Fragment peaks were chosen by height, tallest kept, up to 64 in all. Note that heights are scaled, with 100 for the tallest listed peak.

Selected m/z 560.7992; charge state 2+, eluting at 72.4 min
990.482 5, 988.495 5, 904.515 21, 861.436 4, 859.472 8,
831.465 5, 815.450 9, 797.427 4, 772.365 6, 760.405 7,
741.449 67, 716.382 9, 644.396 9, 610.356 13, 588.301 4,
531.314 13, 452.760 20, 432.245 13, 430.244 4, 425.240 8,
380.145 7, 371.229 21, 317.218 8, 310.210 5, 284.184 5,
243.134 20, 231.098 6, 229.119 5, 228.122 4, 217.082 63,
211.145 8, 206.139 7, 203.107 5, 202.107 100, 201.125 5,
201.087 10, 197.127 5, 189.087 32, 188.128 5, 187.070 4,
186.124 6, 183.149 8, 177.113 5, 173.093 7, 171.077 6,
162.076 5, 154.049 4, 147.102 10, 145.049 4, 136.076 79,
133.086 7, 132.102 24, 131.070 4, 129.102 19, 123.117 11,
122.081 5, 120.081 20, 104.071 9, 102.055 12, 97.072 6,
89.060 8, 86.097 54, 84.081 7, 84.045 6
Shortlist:
1) SEYPIVDGKL | almost certain, 99%
Explained intensity: 57%
Bond coverage: 7 of 9
Precursor neutral mass: 1119.584 Da
Order not fixed by the main ion series: S1-E2, G8-K9
Assigned peaks: 132.10 y1 +L | 317.22 y3 +GK | 432.25 y4 +D | 531.31 y5 +V | 644.40 y6 +I | 741.45 y7 +P | 371.23 y7++ | 904.52 y8 +Y | 452.76 y8++ | 217.08 b2 +SE | 380.15 b3 +Y | 189.09 a2 | 183.15 internal PI-CO | 186.12 internal GK | 211.15 internal PI | 310.21 internal PIV | 425.24 internal PIVD | 610.36 internal PIVDGK | 84.05 imm E-H2O | 84.08 imm K-NH3 | 86.10 imm L/I | 102.06 imm E | 136.08 imm Y

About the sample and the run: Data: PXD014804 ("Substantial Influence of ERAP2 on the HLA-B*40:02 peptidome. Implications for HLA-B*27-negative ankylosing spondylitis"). Sample species: Homo sapiens. Sample details: strain: HMy2.C1R transfected with HLA-B*40:02; material: B lymphoblastoid cells; extract: HLA class I-bound peptides (W6/32 immunoaffinity, acid elution). No digest: the peptides were measured without adding a protease. For these measurements the instrument was Q Exactive and fragmentation was done by HCD.